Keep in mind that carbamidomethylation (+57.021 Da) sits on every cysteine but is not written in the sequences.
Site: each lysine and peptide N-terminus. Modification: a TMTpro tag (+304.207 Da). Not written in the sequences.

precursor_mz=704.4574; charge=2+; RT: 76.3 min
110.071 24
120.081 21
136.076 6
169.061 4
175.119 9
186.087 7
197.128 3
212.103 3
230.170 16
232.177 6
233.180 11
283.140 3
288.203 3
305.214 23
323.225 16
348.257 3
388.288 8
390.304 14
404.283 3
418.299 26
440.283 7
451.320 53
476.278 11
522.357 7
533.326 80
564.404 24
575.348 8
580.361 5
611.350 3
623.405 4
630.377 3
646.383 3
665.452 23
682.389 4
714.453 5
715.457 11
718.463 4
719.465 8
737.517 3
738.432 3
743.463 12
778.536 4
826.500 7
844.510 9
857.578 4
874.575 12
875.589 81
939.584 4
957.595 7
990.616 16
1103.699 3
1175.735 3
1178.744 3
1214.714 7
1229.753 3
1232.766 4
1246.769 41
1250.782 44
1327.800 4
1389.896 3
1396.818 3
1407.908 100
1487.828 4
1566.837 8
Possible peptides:
1) IDPLTLK (very strong)
Mods: only the fixed ones
Elemental formula: C53[13C]14H116N10[15N]4O17
Precursor mass error: +0.6 ppm
Bonds covered: 6 of 6
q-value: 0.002
From protein: BBSome complex member BBS1 (Bbs1, A6HZ05)
Observed mass: 1406.900 Da
Peak annotations: tag ion (305.21), a1 (390.30), b1 (418.30), y1 (451.32), b2 (533.33), y2 (564.40), b3 (630.38), y3 (665.45), b4 (743.46), y4 (778.54), b5-H2O (826.50), b5 (844.51), y5-H2O (857.58), y5 (875.59), b6-H2O (939.58), b6 (957.60), y6 (990.62), parent (1407.91)

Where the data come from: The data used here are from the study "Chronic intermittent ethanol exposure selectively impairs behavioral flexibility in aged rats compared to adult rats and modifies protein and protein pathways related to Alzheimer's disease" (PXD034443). The origin of the sample is Rattus norvegicus. The sample was digested using trypsin. Tandem mass spectra were obtained on Q Exactive HF.